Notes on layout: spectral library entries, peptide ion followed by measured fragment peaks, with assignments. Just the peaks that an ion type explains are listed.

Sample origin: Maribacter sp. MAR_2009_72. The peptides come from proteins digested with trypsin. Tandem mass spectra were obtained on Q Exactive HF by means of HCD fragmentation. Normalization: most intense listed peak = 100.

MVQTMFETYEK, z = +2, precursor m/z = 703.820
101.071	32	immonium Q
104.053	27	immonium M
120.081	13	immonium F
129.102	16	y1-H2O
130.086	6	y1-NH3
136.076	7	immonium Y
147.113	13	y1
203.121	100	a2
231.116	26	b2
258.147	7	y2-H2O
359.175	10	b3
378.165	4	internal-FET
394.160	3	internal-ETY
439.219	14	y3
442.212	7	b4-H2O
460.220	4	b4
540.266	27	y4
579.760	22	y9-H2O++
651.298	5	y5-H2O
669.309	17	y5
816.377	33	y6
947.417	23	y7
1030.445	4	y8-H2O
1048.465	37	y8
1158.519	6	y9-H2O
1159.504	17	y9-NH3
1176.524	16	y9
1275.595	3	y10
Match confidence: very high

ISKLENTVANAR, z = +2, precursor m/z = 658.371
175.118	11	y1
201.123	13	b2
216.134	50	internal-SK
329.219	15	b3
424.290	20	b4-H2O
431.236	19	y4
442.300	31	b4
530.300	13	y5
549.794	7	y10-NH3++
558.311	54	y10++
571.344	11	b5
592.824	7	y11-H2O++
593.315	7	y11-NH3++
601.825	58	y11++
631.350	25	y6
745.393	60	y7
857.406	7	y8-NH3
874.435	100	y8
970.492	8	y9-NH3
987.520	85	y9
1115.624	12	y10
Match confidence: very high

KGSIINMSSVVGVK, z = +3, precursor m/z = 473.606
104.053	99	immonium M
129.102	80	y1-H2O
130.086	28	y1-NH3
147.112	61	y1
186.124	10	b2
240.134	9	internal-GSI-H2O
246.181	15	y2
256.130	7	b3-NH3
256.165	18	internal-VVG
258.145	6	internal-GSI
303.202	47	y3
358.243	7	a4
368.229	8	b4-H2O
386.239	57	b4
402.276	51	y4
471.327	12	a5
499.326	33	b5
501.340	25	y5
588.371	79	y6
596.341	33	b6-NH3
613.366	69	b6
675.399	100	y7
744.409	17	b7
806.445	19	y8
920.493	9	y9
Match confidence: very high

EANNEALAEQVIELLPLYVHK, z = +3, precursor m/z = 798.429
173.092	7	a2
183.076	7	b2-H2O
183.149	5	internal-LP-CO
185.128	5	internal-AL
185.165	3	internal-VI-CO
201.087	13	b2
211.145	5	internal-LP
213.160	4	internal-VI
215.139	6	internal-IE-CO
228.134	3	internal-QV
229.094	5	internal-NN
237.135	4	internal-VH
240.098	7	internal-EQ-H2O
243.134	15	internal-IE
244.093	5	internal-NE
258.109	8	internal-EQ
266.161	13	y2-H2O
284.172	24	y2
297.120	8	b3-H2O
314.171	3	internal-EAL
315.131	7	b3
329.146	12	internal-AEQ
342.203	3	internal-VIE
356.219	6	internal-IEL
358.136	4	internal-NNE
374.207	8	internal-PLY
378.724	8	y6++
383.240	10	y3
385.209	3	internal-EALA
411.160	6	b4-H2O
412.146	8	b4-NH3
428.214	9	internal-NEAL
429.169	5	b4
442.228	4	internal-LAEQ
470.260	3	internal-EQVI
473.275	7	internal-PLYV
513.279	3	internal-LYVH
540.204	19	b5-H2O
546.304	11	y4
558.214	5	b5
610.336	11	internal-PLYVH
611.243	9	b6-H2O
612.230	7	b6-NH3
629.248	5	b6
659.390	4	y5
724.319	6	b7-H2O
725.310	9	b7-NH3
742.333	8	b7
756.440	100	y6
795.361	4	b8-H2O
796.350	7	b8-NH3
813.370	7	b8
869.524	31	y7
925.389	4	b9-NH3
982.607	22	y8
1053.446	4	b10-NH3
1070.474	10	b10
1093.641	7	y9-H2O
1111.651	37	y9
1151.533	3	b11-H2O
1152.517	6	b11-NH3
1169.541	10	b11
1224.737	34	y10
1323.811	9	y11
1451.856	3	y12
Match confidence: very high

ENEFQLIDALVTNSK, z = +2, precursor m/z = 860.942
120.081	100	immonium F
129.102	14	y1-H2O
147.113	7	y1
199.181	13	internal-LI-CO
201.123	7	internal-VT
216.098	7	a2
226.082	24	b2-H2O
227.175	12	internal-LI
229.119	9	internal-ID
234.145	9	y2
242.150	6	internal-QL
244.093	19	b2
276.134	13	internal-FQ
300.155	10	internal-IDA
342.204	8	internal-LID
348.188	14	y3
355.125	35	b3-H2O
373.135	24	b3
391.161	5	internal-NEF
399.225	4	internal-DALV
413.242	5	internal-LIDA
432.208	5	y4-NH3
449.236	46	y4
502.192	15	b4-H2O
519.216	5	internal-NEFQ
548.304	24	y5
630.249	7	b5-H2O
631.241	4	b5-NH3
661.389	12	y6
714.421	4	y7-H2O
732.425	20	y7
743.331	10	b6-H2O
761.346	7	b6
847.453	48	y8
960.536	52	y9
1073.621	39	y10
1184.656	13	y11-NH3
1201.678	15	y11
1348.746	12	y12
Match confidence: very high

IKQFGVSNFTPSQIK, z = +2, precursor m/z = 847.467
120.081	6	immonium F
129.102	100	y1-H2O
130.086	8	y1-NH3
147.112	16	y1
205.096	4	internal-FG
225.160	5	b2-NH3
242.186	37	b2
257.160	7	internal-KQ
260.197	11	y2
276.132	4	internal-QF
295.139	5	internal-PSQ-H2O
313.149	8	internal-PSQ
352.233	7	b3-H2O
363.167	5	internal-NFT
370.246	39	b3
426.232	11	internal-PSQI
432.222	14	internal-QFGV
555.316	5	y5-NH3
572.339	63	y5
655.377	4	y6-H2O
673.393	37	b6
709.354	8	b13-NH3++
717.868	14	b13++
782.412	6	y14-NH3++
790.921	17	y14++
820.453	8	y7
838.949	12	precursor-NH3++
874.466	5	b8
934.492	14	y8
1004.510	8	b9-NH3
1021.531	61	b9
1104.573	5	b10-H2O
1120.593	13	y10
1122.597	9	b10
1177.615	47	y11
1324.683	59	y12
1434.729	10	b13
1435.722	25	y13-NH3
1452.750	22	y13
Match confidence: very high